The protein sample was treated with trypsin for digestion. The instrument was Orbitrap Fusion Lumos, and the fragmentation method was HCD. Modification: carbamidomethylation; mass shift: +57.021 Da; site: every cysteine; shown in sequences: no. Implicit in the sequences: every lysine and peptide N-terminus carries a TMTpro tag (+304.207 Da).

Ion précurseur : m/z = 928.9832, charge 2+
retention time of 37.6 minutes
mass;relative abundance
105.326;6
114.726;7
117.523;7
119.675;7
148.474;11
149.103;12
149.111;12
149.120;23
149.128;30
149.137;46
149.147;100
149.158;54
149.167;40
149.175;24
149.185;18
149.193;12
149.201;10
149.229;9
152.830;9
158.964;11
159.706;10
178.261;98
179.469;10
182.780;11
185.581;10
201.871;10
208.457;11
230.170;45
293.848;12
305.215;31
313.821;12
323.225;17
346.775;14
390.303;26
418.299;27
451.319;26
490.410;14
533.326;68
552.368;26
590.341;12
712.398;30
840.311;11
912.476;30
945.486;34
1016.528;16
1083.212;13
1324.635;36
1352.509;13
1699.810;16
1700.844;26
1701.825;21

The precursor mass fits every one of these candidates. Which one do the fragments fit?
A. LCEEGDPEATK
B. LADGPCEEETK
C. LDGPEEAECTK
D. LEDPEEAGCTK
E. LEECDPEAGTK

Option C: LDGPEEAECTK.

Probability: 99%
Peak labels: y1 451.319; y2 552.368; y3 712.398; y5 912.476; y9 1324.635; b1 418.299; b2 533.326; b3 590.341; b6 945.486; b7 1016.528; a1 390.303; intact tag 305.215